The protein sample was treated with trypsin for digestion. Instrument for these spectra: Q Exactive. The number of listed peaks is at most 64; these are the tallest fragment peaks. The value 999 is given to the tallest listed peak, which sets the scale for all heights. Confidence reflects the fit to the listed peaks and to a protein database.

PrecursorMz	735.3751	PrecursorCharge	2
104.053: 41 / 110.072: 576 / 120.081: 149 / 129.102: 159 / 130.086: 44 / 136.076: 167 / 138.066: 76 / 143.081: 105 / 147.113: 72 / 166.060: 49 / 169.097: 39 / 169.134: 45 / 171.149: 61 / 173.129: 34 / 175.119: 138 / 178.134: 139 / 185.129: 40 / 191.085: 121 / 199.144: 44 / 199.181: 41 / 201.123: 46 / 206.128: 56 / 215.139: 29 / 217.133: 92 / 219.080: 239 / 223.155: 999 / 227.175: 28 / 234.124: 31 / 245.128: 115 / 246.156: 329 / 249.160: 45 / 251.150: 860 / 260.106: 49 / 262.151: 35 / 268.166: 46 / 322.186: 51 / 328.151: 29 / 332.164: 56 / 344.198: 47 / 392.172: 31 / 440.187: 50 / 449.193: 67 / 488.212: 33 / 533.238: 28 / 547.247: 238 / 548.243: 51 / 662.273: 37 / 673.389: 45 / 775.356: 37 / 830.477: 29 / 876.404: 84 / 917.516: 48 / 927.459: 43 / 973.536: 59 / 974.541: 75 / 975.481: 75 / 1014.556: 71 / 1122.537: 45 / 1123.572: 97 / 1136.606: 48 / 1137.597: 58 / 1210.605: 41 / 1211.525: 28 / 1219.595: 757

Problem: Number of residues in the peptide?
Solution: 13 residues.

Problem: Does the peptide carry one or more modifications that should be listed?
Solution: Modifications to report: none.

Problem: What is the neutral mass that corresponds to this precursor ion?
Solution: Take the m/z, subtract 1.00728, multiply what remains by 2, and you get 1468.736 Da.

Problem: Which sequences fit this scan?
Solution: HLPFVTIDGEDAR
Assignment confidence: 0.99

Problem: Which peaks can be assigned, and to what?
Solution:
* 223.155 = a2
* 251.150 = b2
* 1219.595 = y11
* 110.072 = H immonium
* 246.156 = y2
* 547.247 = y5
* 120.081 = F immonium
* 175.119 = y1
* 245.128 = internal PF
* 217.133 = internal PF-CO
* 876.404 = y8
* 975.481 = y9
* 344.198 = internal PFV
* 201.123 = internal VT
* 1122.537 = y10
* 662.273 = y6
* 775.356 = y7
* 173.129 = internal VT-CO
* 215.139 = internal TI

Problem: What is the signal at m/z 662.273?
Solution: For m/z 662.273, the assignment is y6: the last 6 residues (DGEDAR), charge 1+.

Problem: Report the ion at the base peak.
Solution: The peak at m/z 223.155 is the ion a2, which here means the first 2 residues (HL), charge 1+, minus CO.

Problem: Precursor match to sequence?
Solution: By calculation the m/z is 735.3728, which means an error of +3.1 ppm.